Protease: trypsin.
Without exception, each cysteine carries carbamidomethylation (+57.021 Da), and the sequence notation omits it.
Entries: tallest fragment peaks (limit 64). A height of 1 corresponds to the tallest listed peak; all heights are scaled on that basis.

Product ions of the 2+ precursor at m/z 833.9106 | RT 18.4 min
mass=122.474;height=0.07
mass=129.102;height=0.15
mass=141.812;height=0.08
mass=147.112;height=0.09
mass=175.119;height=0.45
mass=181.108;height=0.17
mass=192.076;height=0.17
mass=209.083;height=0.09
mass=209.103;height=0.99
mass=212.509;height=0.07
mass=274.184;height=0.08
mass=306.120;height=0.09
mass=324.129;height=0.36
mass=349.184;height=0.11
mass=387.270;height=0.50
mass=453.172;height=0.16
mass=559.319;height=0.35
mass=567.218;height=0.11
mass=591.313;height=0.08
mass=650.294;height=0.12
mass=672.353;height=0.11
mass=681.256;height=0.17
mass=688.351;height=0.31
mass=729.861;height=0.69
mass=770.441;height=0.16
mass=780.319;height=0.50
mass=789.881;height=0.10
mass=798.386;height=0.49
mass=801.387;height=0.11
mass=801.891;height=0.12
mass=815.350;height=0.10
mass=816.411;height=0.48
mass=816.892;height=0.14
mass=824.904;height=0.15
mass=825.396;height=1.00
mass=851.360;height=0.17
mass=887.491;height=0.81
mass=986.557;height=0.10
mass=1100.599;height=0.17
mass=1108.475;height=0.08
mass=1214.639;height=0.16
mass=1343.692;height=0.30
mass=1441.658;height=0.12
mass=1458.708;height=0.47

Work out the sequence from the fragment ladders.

For precursor m/z 833.9106 and charge 2+: neutral mass 1665.807 Da.

Take water plus a proton (19.018) as the start and read the y series from the C-terminus:
y1 175.119: +156.101 = R
y2 274.184: +99.065 = V
y3 387.270: +113.086 = L/I
y5 559.319: +172.049 = a gap that may be D + G (this step gives no order)
y6 688.351: +129.032 = E
y8 887.491: +199.140 = a gap that may be A + K (this step gives no order)
y9 986.557: +99.066 = V
y10 1100.599: +114.042 = N
y11 1214.639: +114.040 = N
y12 1343.692: +129.053 = E
y13 1458.708: +115.016 = D
Gap from the last y ion to MH+: 208.11 = a gap that may be A + H (this step gives no order)

b ladder, starting at 1.007 for a proton, read from the N-terminus:
b2 209.103: +208.096 = a gap that may be A + H (this step gives no order)
b3 324.129: +115.026 = D
b4 453.172: +129.043 = E
b5 567.218: +114.046 = N
b6 681.256: +114.038 = N
b7 780.319: +99.063 = V
b8 851.360: +71.041 = A

Between the cleavages of b 851.360 and y 688.351, by the precursor mass: 128.11 = K

Result: [gap 208.096]DENNVAKE[gap 172.049]LVR, incomplete where a mass is shown. I and L are not distinguished.

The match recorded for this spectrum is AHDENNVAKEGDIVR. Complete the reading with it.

208.096 = AH (calculated 208.096)
172.049 = GD (calculated 172.048)
Peptide mass: 1665.807 Da (calculated).

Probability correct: 99%
Assigned peaks: y1 175.119 | y2 274.184 | y3 387.270 | y5 559.319 | y6 688.351 | y8 887.491 | y9 986.557 | y10 1100.599 | y11 1214.639 | y12 1343.692 | y12++ 672.353 | y13 1458.708 | y13++ 729.861 | y14++ 798.386 | b2 209.103 | b3 324.129 | b4 453.172 | b5 567.218 | b6 681.256 | b7 780.319 | b8 851.360 | y14-NH3++ 789.881 | b3-H2O 306.120 | a2 181.108 | precursor-H2O++ 824.904 | precursor-NH3++ 825.396